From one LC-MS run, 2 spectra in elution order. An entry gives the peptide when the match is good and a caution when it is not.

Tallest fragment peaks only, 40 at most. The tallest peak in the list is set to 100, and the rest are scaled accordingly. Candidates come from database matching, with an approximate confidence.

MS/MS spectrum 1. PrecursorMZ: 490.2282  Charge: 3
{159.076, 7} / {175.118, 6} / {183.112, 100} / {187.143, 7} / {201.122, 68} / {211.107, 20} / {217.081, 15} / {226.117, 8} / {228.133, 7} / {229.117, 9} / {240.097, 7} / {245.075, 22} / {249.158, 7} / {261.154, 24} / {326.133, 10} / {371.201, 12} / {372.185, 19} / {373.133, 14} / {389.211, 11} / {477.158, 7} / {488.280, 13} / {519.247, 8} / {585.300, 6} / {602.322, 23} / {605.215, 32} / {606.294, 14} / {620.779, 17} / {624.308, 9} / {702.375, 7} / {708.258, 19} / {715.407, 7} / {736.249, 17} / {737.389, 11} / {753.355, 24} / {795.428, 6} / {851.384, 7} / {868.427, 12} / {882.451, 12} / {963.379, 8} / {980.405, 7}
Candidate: EVDEQMLNVQNK + a sodium ion in place of a proton (+21.982 Da) (site open)
Probability correct: 80%
Not ruled out: EVDEQMINVQNK with a sodium ion in place of a proton (+21.982 Da); the site is not settled (prob. 10%)
Mass alone cannot separate the I and L versions.
Peak assignments, taking the likeliest candidate: 201.12 = a2; 211.11 = b2-H2O; 228.13 = internal LN; 229.12 = b2; 261.15 = y2; 326.13 = b3-H2O; 371.20 = y3-H2O; 372.19 = y3-NH3; 389.21 = y3; 477.16 = b4-H2O; 488.28 = y4; 585.30 = y5-NH3; 602.32 = y5; 605.22 = b5-H2O; 620.78 = y10++; 715.41 = y6; 736.25 = b6-H2O; 963.38 = b8-H2O

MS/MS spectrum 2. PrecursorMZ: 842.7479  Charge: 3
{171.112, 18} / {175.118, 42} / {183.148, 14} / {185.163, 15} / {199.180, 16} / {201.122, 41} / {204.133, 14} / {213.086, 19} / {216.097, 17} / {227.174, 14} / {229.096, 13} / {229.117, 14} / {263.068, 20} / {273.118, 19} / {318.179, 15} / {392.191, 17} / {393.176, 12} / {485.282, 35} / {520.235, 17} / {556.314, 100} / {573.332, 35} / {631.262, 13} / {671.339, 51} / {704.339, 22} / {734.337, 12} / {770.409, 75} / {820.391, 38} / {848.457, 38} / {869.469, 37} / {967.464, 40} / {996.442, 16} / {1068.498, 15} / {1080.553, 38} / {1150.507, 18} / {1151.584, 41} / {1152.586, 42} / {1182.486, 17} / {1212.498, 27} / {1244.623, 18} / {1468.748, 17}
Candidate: VAADYPDTSFTIIDM(+15.99)VVDAPNVR with an M+1 precursor
Probability correct: 90%
Order not shown by the fragments: V1-A2, A3-Y5, P6-I12, I13-M15, P20-V22
Peak assignments: 171.11 = b2; 175.12 = y1; 485.28 = y4; 520.24 = b5; 556.31 = y5; 671.34 = y6; 770.41 = y7; 869.47 = y8; 1150.51 = b11-H2O; 1244.62 = y11

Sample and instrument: The sample was digested using trypsin. MS/MS acquired on Q Exactive.